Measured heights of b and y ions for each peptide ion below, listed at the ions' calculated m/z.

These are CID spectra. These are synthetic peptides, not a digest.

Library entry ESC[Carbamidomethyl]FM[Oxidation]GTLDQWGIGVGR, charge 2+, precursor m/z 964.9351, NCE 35
```text
331.209  7% [y3]
377.113  2% [b3]
388.230  68% [y4]
501.314  16% [y5]
524.181  2% [b4]
558.336  100% [y6]
671.216  7% [b5]
703.348  5% [y13(2+)]
728.238  3% [b6]
744.415  56% [y7]
776.882  19% [y14(2+)]
829.286  8% [b7]
856.898  22% [y15(2+)]
872.474  44% [y8]
900.414  6% [y16(2+)]
942.370  17% [b8]
987.501  67% [y9]
1057.396  17% [b9]
1100.585  38% [y10]
1185.455  13% [b10]
1201.632  10% [y11]
1258.654  56% [y12]
1371.534  26% [b11]
1405.689  17% [y13]
1428.556  4% [b12]
1541.640  26% [b13]
1552.758  6% [y14]
1598.661  4% [b14]
1697.730  24% [b15]
1754.751  2% [b16]
```

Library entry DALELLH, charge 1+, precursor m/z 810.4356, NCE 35
```text
269.161  14% [y2]
300.155  9% [b3]
382.245  15% [y3]
429.198  28% [b4]
511.287  10% [y4]
542.282  100% [b5]
624.372  71% [y5]
655.366  86% [b6]
695.409  28% [y6]
```

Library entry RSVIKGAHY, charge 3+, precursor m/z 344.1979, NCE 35
```text
182.081  15% [y1]
244.140  2% [b2]
288.150  5% [y5(2+)]
319.140  3% [y2]
394.227  1% [y7(2+)]
425.256  100% [b8(2+)]
447.199  25% [y4]
456.293  27% [b4]
575.294  8% [y5]
```

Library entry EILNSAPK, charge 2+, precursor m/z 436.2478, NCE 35
```text
147.113  5% [y1]
201.621  1% [y4(2+)]
243.134  12% [b2]
244.166  75% [y2]
258.642  5% [y5(2+)]
315.203  100% [y3]
356.218  8% [b3]
371.727  12% [y7(2+)]
402.235  73% [y4]
470.261  3% [b4]
516.278  92% [y5]
557.293  6% [b5]
628.330  5% [b6]
629.362  45% [y6]
725.383  8% [b7]
```

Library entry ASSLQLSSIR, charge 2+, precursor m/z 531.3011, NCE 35
```text
159.076  2% [b2]
175.119  7% [y1]
246.108  3% [b3]
288.203  15% [y2]
352.208  7% [y6(2+)]
359.193  15% [b4]
375.235  68% [y3]
408.751  8% [y7(2+)]
452.267  32% [y8(2+)]
462.267  100% [y4]
487.251  32% [b5]
495.783  7% [y9(2+)]
575.351  84% [y5]
600.335  42% [b6]
687.367  36% [b7]
703.410  96% [y6]
774.399  7% [b8]
816.494  15% [y7]
887.483  9% [b9]
903.526  24% [y8]
```

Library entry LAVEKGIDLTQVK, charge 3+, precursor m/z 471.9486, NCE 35
```text
185.128  7% [b2]
501.303  2% [y9(2+)]
565.824  6% [y10(2+)]
588.372  2% [y5]
615.359  100% [y11(2+)]
650.877  27% [y12(2+)]
703.398  2% [y6]
```

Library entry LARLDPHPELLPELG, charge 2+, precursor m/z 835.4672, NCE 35
```text
341.230  3% [b3]
415.219  16% [y4]
454.314  2% [b4]
515.277  1% [b9(2+)]
528.303  4% [y5]
569.341  100% [b5]
571.819  7% [b10(2+)]
628.362  10% [b11(2+)]
676.888  2% [b12(2+)]
741.409  14% [b13(2+)]
743.407  2% [y13(2+)]
797.951  22% [b14(2+)]
803.452  23% [b7]
867.482  10% [y8]
1029.548  3% [b9]
1101.594  56% [y10]
1142.632  7% [b10]
1255.716  35% [b11]
```

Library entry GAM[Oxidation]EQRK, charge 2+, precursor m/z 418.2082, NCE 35
```text
129.066  30% [b2]
147.113  30% [y1]
276.101  40% [b3]
303.214  60% [y2]
345.155  50% [b6(2+)]
354.179  100% [y5(2+)]
389.697  30% [y6(2+)]
431.272  60% [y3]
560.315  60% [y4]
689.304  50% [b6]
707.350  40% [y5]
```

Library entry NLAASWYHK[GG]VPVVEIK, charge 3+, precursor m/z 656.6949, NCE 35
```text
228.134  17% [b2]
260.197  4% [y2]
299.171  12% [b3]
342.718  4% [y6(2+)]
370.208  5% [b4]
457.241  1% [b5]
472.225  1% [b8(2+)]
488.308  2% [y4]
581.851  4% [y9(2+)]
587.376  1% [y5]
593.294  2% [b9(2+)]
642.828  26% [b10(2+)]
643.320  18% [b6]
663.382  1% [y10(2+)]
684.429  49% [y6]
740.888  1% [b12(2+)]
756.422  6% [y11(2+)]
783.497  3% [y7]
799.938  27% [y12(2+)]
806.383  2% [b7]
835.457  48% [y13(2+)]
854.944  10% [b14(2+)]
870.975  100% [y14(2+)]
911.486  1% [b15(2+)]
927.517  2% [y15(2+)]
1284.648  1% [b10]
```

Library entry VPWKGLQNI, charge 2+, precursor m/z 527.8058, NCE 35
```text
197.128  3% [b2]
246.145  4% [y2]
374.203  2% [y3]
383.208  2% [b3]
429.745  2% [y7(2+)]
462.259  6% [b8(2+)]
478.272  100% [y8(2+)]
511.303  6% [b4]
672.404  4% [y6]
681.408  4% [b6]
809.467  10% [b7]
858.483  13% [y7]
923.510  2% [b8]
955.536  3% [y8]
```

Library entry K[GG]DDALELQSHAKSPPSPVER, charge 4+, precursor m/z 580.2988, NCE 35
```text
175.119  4% [y1]
179.590  1% [b2(2+)]
250.645  18% [y4(2+)]
272.622  1% [b4(2+)]
304.162  5% [y2]
329.164  2% [b5(2+)]
332.854  2% [y9(3+)]
342.687  12% [y6(2+)]
356.533  2% [y10(3+)]
358.172  16% [b2]
391.214  99% [y7(2+)]
393.685  4% [b6(2+)]
402.219  8% [y11(3+)]
403.230  11% [y3]
431.230  10% [y12(3+)]
434.730  11% [y8(2+)]
441.549  3% [b11(3+)]
450.227  6% [b7(2+)]
473.199  13% [b3]
473.916  7% [y13(3+)]
498.777  8% [y9(2+)]
500.283  100% [y4]
511.611  73% [y14(3+)]
513.258  7% [b13(3+)]
514.256  7% [b8(2+)]
534.296  16% [y10(2+)]
544.236  22% [b4]
545.609  67% [b14(3+)]
554.625  18% [y15(3+)]
557.772  21% [b9(2+)]
587.315  29% [y5]
592.320  11% [y16(3+)]
602.825  33% [y11(2+)]
606.971  36% [b16(3+)]
615.999  23% [y17(3+)]
626.302  9% [b10(2+)]
639.322  18% [b17(3+)]
646.341  63% [y12(2+)]
654.341  68% [y18(3+)]
657.320  25% [b5]
661.820  11% [b11(2+)]
672.345  8% [b18(3+)]
684.367  83% [y6]
692.683  38% [y19(3+)]
710.371  34% [y13(2+)]
715.359  23% [b19(3+)]
725.868  51% [b12(2+)]
766.913  26% [y14(2+)]
769.384  70% [b13(2+)]
781.420  31% [y7]
786.363  60% [b6]
817.910  8% [b14(2+)]
831.434  28% [y15(2+)]
866.437  2% [b15(2+)]
868.452  13% [y8]
887.976  4% [y16(2+)]
899.447  13% [b7]
909.953  17% [b16(2+)]
923.495  2% [y17(2+)]
996.547  2% [y9]
1027.505  4% [b8]
1038.521  2% [y19(2+)]
1067.584  2% [y10]
1114.537  3% [b9]
1322.634  3% [b11]
```